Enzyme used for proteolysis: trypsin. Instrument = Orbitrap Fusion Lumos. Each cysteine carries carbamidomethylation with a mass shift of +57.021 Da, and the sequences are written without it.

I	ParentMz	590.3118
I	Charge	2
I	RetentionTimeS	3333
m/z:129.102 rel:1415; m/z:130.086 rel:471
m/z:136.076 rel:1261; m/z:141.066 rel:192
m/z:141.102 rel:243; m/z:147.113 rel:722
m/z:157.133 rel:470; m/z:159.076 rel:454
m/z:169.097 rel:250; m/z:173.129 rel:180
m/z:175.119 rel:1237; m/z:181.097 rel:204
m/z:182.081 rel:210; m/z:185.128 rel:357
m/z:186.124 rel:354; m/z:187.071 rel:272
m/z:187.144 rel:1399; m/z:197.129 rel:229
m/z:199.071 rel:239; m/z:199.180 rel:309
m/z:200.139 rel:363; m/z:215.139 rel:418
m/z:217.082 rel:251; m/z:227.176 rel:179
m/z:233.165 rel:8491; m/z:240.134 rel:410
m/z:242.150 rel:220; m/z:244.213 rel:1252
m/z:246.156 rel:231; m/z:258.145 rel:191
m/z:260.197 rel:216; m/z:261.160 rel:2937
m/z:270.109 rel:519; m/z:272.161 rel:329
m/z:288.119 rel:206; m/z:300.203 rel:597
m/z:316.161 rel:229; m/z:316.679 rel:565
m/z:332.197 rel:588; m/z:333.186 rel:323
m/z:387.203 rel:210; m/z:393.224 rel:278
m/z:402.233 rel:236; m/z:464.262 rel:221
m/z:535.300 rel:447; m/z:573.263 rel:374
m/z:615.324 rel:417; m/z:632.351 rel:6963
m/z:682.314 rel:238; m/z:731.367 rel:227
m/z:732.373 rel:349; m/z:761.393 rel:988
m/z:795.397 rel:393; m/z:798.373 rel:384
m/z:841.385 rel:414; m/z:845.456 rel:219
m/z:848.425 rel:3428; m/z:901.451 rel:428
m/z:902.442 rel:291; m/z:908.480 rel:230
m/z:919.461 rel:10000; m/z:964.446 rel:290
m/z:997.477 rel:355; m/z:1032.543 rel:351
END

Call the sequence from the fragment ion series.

The precursor's neutral mass is 1178.609 Da, given m/z 590.3118 and charge 2+.

y series, read from the C-terminus, beginning at water plus a proton (19.018):
y1 175.119: +156.101 = R
y2 246.156: +71.037 = A
y3 393.224: +147.068 = F
y4 464.262: +71.038 = A
y5 535.300: +71.038 = A
y6 632.351: +97.051 = P
y7 761.393: +129.042 = E
y8 848.425: +87.032 = S
y9 919.461: +71.036 = A
y10 1032.543: +113.082 = L/I
From: last y ion; to: whole peptide (MH+); difference: 147.07 = F

b ions, from the N-terminus, starting at a proton (1.007):
b2 261.160: +260.153 = possibly F + L/I
b3 332.197: +71.037 = A

The match is the peptide FIASEPAAFAR. Its calculated mass is 1178.608 Da. The steps do not tell L from I, so the letters chosen there are not shown by the ladders.

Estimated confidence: confident, 99%
Explained peaks: 141.066 [internal AS-H2O], 141.102 [internal PA-CO], 157.133 [internal IA-CO], 159.076 [internal AS], 169.097 [internal PA], 175.119 [y1], 185.128 [internal IA], 199.071 [internal SE-H2O], 217.082 [internal SE], 233.165 [a2], 240.134 [internal PAA], 246.156 [y2], 261.160 [b2], 270.109 [internal ASE-H2O], 272.161 [internal IAS], 288.119 [internal ASE], 316.679 [y6^2+], 332.197 [b3], 387.203 [internal PAAF], 393.224 [y3], 464.262 [y4], 535.300 [y5], 615.324 [y6-NH3], 632.351 [y6], 761.393 [y7], 848.425 [y8], 901.451 [y9-H2O], 902.442 [y9-NH3], 919.461 [y9], 1032.543 [y10]